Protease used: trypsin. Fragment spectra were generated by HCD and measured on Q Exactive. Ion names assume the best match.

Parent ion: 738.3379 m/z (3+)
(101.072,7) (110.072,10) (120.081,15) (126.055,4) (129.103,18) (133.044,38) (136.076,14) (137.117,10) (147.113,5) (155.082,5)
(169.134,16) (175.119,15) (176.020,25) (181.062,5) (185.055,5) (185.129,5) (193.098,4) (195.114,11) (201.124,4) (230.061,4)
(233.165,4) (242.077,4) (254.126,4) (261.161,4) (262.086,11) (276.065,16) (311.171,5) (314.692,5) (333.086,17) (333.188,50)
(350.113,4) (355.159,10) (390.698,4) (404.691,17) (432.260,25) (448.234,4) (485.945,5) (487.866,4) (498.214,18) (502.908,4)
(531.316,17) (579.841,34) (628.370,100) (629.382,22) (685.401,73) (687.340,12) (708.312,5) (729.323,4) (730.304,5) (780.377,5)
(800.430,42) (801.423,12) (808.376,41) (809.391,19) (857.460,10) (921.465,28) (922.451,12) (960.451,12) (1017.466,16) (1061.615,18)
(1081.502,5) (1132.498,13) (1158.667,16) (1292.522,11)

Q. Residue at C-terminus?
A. Arginine, i.e. R.

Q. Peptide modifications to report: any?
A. Yes, as follows: oxidation on M2, carbamidomethylation on C9, carbamidomethylation on C12 and deamidation on N13.

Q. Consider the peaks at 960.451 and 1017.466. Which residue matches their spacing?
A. The gap equals 57.015 and corresponds to glycine (G), which has a residue mass of 57.021.

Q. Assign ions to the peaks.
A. {"y1": 175.119, "y3": 333.188, "y4": 432.260, "y5": 531.316, "y6": 628.370, "y6++": 314.692, "y7": 685.401, "y8": 800.430, "y9": 960.451, "y10": 1017.466, "y11": 1132.498, "y12": 1292.522, "b2": 262.086, "b4": 498.214, "b6++": 355.159, "b7": 808.376, "b7++": 404.691, "b8": 921.465, "b9": 1081.502, "b8-CH4SO": 857.460, "a7": 780.377, "internal-GP": 155.082, "internal-C(+57.02)D": 276.065, "internal-PNV": 311.171, "internal-C(+57.02)DG": 333.086, "H immonium": 110.072, "C(cam) immonium": 133.044}

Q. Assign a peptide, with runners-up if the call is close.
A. NM(+15.99)VHPNVIC(+57.02)DGC(+57.02)N(+0.98)GPVVGTR [confident]